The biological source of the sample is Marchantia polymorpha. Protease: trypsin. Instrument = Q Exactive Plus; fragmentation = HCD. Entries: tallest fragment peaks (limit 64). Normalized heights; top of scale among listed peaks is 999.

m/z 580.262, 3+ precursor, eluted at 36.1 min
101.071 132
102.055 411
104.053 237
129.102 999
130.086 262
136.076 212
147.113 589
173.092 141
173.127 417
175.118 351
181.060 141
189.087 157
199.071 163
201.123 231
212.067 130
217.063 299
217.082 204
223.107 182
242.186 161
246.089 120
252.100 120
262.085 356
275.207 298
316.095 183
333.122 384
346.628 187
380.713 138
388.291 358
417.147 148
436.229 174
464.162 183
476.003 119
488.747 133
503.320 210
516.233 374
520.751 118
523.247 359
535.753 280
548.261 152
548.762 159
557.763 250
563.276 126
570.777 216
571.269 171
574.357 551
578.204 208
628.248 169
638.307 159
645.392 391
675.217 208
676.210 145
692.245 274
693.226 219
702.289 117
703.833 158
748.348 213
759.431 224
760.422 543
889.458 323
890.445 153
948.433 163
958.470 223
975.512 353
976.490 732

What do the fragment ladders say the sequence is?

The precursor m/z of 580.262 at charge 3+ translates to a neutral mass of 1737.764 Da.

The y ladder begins at 19.018 (water plus a proton) and is read from the C-terminus:
y1 147.113: +128.095 = K
y2 275.207: +128.094 = K
y3 388.291: +113.084 = L/I
y4 503.320: +115.029 = D
y5 574.357: +71.037 = A
y6 645.392: +71.035 = A
y7 760.422: +115.030 = a mass that would fit D
y8 889.458: +129.036 = E
y9 976.490: +87.032 = S
Remaining mass between the last y ion and MH+: 762.28 = a gap, not read here

We read the b series from the N-terminus, starting from a proton (1.007):
b2 262.085: +261.078 = a gap that could be C(+57.02) + T, or M(+15.99) + N
b3 333.122: +71.037 = A
b4 464.162: +131.040 = M
b5 578.204: +114.042 = N
b6 692.245: +114.041 = N

b 692.245 plus y 976.490 differs from the neutral mass plus two protons by 71.04 = A

So far the sequence reads <261.078>AMNNASE<115.030>AADLKK, with masses in place of the unread parts. Leu and Ile weigh the same, so both are written L.

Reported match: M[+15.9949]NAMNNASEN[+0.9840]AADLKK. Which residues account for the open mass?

261.078 Da is M[+15.9949]N, whose residues add up to 261.078.
115.030 Da is N[+0.9840], whose residues add up to 115.027.
The peptide's calculated mass is 1737.766 Da.

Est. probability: 0.99
Labelled peaks:
- E immonium, 102.055
- M immonium, 104.053
- y1-H2O, 129.102
- y1-NH3, 130.086
- y1, 147.113
- internal SE-CO, 189.087
- internal SE-H2O, 199.071
- internal SE, 217.082
- internal LK, 242.186
- internal MN, 246.089
- b2, 262.085
- y2, 275.207
- b3-NH3, 316.095
- b3, 333.122
- y7^2, 380.713
- y3, 388.291
- y8-H2O^2, 436.229
- b4, 464.162
- y9^2, 488.747
- y4, 503.320
- y5, 574.357
- b5, 578.204
- b6-CH4SO, 628.248
- y12^2, 638.307
- y6, 645.392
- b6-NH3, 675.217
- b6, 692.245
- y13^2, 703.833
- y7, 760.422
- y8, 889.458
- y9-H2O, 958.470
- y9, 976.490